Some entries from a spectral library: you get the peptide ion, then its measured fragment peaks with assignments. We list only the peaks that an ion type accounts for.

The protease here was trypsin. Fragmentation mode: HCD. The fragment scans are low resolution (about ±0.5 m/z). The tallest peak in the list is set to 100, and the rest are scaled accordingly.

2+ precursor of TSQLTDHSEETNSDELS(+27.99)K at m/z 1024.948
147.06 28 y1
161.11 28 a2
189.01 26 b2
262.07 100 y2
299.14 32 b3-18
317.08 52 b3
375.17 43 y3
402.19 23 a4
430.20 37 b4
486.12 20 y4-18
504.38 35 y4
619.08 20 y5
706.24 41 y6
755.32 48 a7
783.28 44 b7
820.43 39 y7
852.26 22 b8-18
853.42 30 b8-17
870.33 51 b8
921.27 43 y8
922.30 20 y8 iso1
999.40 23 b9
1016.11 31 parent-18(2+)
1050.37 43 y9
1128.28 50 b10
1129.29 22 b10 iso1
1179.47 26 y10
1211.32 30 b11-18
1266.48 57 y11
1267.35 25 y11 iso1
1343.49 29 b12
1403.39 32 y12
1518.47 34 y13
1519.64 28 y13 iso1
1545.43 37 b14
1601.62 20 y14-18
1619.45 40 y14
1674.64 27 b15
Confidence in the match: probable